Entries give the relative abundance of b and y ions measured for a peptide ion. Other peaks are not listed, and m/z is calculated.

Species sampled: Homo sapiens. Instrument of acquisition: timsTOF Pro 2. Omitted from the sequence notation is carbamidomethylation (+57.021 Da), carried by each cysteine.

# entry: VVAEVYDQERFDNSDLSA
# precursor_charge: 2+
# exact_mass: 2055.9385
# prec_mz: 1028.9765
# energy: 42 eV
290.171 : 999 = y3+; 399.224 : 862 = b4+; 492.230 : 150 = y5+; 498.292 : 534 = b5+; 606.273 : 192 = y6+
661.356 : 383 = b6+; 721.300 : 506 = y7+; 776.383 : 561 = b7+; 904.441 : 807 = b8+; 1024.469 : 547 = y9+
1153.512 : 342 = y10+; 1189.585 : 520 = b10+; 1336.653 : 493 = b11+; 1396.598 : 643 = y12+; 1451.680 : 137 = b12+
1559.661 : 192 = y13+

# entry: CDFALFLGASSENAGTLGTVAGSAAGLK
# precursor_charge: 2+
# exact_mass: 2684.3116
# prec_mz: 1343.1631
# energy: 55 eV
317.218 : 886 = y3+; 459.293 : 735 = y5+; 603.346 : 207 = y7+; 674.383 : 942 = y8+; 874.499 : 207 = y10+
931.521 : 434 = y11+; 1044.605 : 377 = y12+; 1202.674 : 867 = y14+; 1273.711 : 999 = y15+; 1690.861 : 396 = y19+

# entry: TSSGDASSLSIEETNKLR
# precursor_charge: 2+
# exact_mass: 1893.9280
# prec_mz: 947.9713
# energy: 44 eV
333.140 : 128 = b4+; 416.298 : 448 = y3+; 448.167 : 858 = b5+; 519.205 : 999 = b6+; 530.341 : 282 = y4+
606.237 : 423 = b7+; 631.389 : 589 = y5+; 760.431 : 487 = y6+; 806.353 : 282 = b9+; 889.474 : 794 = y7+
893.385 : 141 = b10+; 1002.558 : 256 = y8+; 1089.590 : 563 = y9+; 1202.674 : 128 = y10+; 1289.706 : 807 = y11+
1376.738 : 166 = y12+; 1447.775 : 563 = y13+; 1607.740 : 128 = b16+; 1619.823 : 563 = y15+

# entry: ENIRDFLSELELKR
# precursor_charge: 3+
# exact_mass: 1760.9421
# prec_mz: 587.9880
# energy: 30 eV
329.716 : 567 = y5++; 394.237 : 288 = y6++; 416.298 : 270 = y3+; 444.732 : 873 = b7++; 513.278 : 414 = b4+
545.341 : 387 = y4+; 628.305 : 522 = b5+; 658.425 : 315 = y5+; 730.375 : 108 = b12++; 775.373 : 459 = b6+
787.467 : 999 = y6+; 874.499 : 468 = y7+; 888.457 : 279 = b7+; 975.489 : 297 = b8+; 1104.532 : 450 = b9+
1459.743 : 126 = b12+

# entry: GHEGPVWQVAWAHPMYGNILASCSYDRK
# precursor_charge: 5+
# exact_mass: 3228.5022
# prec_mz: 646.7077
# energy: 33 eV
303.214 : 708 = y2+; 381.152 : 260 = b4+; 382.180 : 999 = b7++; 418.241 : 999 = y3+; 478.204 : 562 = b5+
550.264 : 250 = y9++; 577.273 : 645 = b6+; 581.304 : 656 = y4+; 668.336 : 416 = y5+; 763.352 : 364 = b7+
828.367 : 260 = y6+; 887.916 : 448 = y15++; 891.411 : 250 = b8+; 915.399 : 624 = y7+; 986.436 : 229 = y8+
1099.520 : 884 = y9+; 1212.604 : 104 = y10+; 1383.669 : 343 = y12+

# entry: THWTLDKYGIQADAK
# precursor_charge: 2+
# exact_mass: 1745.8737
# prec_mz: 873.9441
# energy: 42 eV
218.150 : 120 = y2+; 239.114 : 410 = b2+; 333.177 : 366 = y3+; 404.214 : 235 = y4+; 425.193 : 999 = b3+
526.241 : 289 = b4+; 532.273 : 229 = y5+; 639.325 : 273 = b5+; 645.357 : 60 = y6+; 702.378 : 262 = y7+
754.352 : 470 = b6+; 865.441 : 595 = y8+; 882.447 : 197 = b7+; 993.536 : 229 = y9+; 1045.510 : 257 = b8+
1102.532 : 328 = b9+; 1108.563 : 164 = y10+; 1215.616 : 164 = b10+; 1221.647 : 366 = y11+; 1322.695 : 486 = y12+
1343.674 : 158 = b11+; 1414.711 : 71 = b12+; 1508.774 : 235 = y13+; 1529.738 : 126 = b13+; 1600.775 : 344 = b14+

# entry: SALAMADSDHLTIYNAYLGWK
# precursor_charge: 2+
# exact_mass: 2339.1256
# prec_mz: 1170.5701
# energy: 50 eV
333.192 : 723 = y2+; 343.198 : 930 = b4+; 390.214 : 574 = y3+; 503.298 : 999 = y4+; 660.302 : 976 = b7+
666.361 : 333 = y5+; 851.441 : 126 = y7+; 999.420 : 149 = b10+; 1014.504 : 413 = y8+; 1112.504 : 126 = b11+
1228.636 : 115 = y10+; 1341.720 : 115 = y11+; 1478.779 : 115 = y12+; 1680.838 : 425 = y14+

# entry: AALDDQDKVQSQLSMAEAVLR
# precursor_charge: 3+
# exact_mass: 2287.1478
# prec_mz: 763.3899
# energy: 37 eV
371.193 : 261 = b4+; 395.218 : 545 = y7++; 542.767 : 999 = b10++; 587.351 : 114 = y5+; 658.388 : 125 = y6+
706.854 : 307 = b13++; 789.429 : 272 = y7+; 837.946 : 795 = y15++; 876.461 : 500 = y8+; 956.468 : 329 = b9+
1073.544 : 511 = y19++; 1299.618 : 409 = b12+

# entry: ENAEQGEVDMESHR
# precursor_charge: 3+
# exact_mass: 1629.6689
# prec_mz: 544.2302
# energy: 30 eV
312.178 : 595 = y2+; 387.664 : 630 = y6++; 399.210 : 369 = y3+; 437.198 : 268 = y7++; 501.719 : 214 = y8++
528.253 : 666 = y4+; 530.230 : 577 = y9++; 572.231 : 226 = b5+; 594.259 : 511 = y10++; 629.253 : 65 = b6+
658.780 : 291 = y11++; 659.293 : 999 = y5+; 751.320 : 392 = y13++; 774.320 : 684 = y6+; 873.388 : 351 = y7+
1002.431 : 369 = y8+; 1059.452 : 518 = y9+; 1187.511 : 143 = y10+